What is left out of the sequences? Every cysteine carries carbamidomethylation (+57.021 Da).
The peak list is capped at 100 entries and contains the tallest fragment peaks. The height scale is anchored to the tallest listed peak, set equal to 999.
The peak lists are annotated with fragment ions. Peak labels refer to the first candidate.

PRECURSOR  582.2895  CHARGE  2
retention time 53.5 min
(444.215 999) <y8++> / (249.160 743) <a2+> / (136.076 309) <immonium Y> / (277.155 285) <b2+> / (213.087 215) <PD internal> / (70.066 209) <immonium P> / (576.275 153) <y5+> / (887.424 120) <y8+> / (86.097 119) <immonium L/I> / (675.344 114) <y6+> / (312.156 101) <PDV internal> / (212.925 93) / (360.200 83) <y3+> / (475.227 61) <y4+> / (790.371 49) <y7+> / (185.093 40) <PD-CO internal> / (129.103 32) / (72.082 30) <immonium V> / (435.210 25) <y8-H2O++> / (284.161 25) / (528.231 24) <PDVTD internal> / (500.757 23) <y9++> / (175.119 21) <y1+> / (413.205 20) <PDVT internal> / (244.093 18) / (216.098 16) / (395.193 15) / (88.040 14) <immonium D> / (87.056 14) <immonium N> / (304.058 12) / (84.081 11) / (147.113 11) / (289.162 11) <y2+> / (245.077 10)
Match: YLPDVTDANR
Assignment confidence: 99%
Other possibilities: none
Modified residues: none; Error: +2.2 ppm; Bonds covered: 9 of 9; Observed mass: 1162.564 Da; Residues whose order the peaks leave open: none

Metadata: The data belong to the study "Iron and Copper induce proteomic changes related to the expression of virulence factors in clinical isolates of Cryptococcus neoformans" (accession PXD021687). The material is from Cryptococcus neoformans VNI. Sample details: strain: clinical isolate 2807 (VNI); material: cytoplasmic protein extract of yeast cells; medium: minimal medium. Proteins were subjected to digestion with trypsin. The mass spectrometer was Q Exactive HF.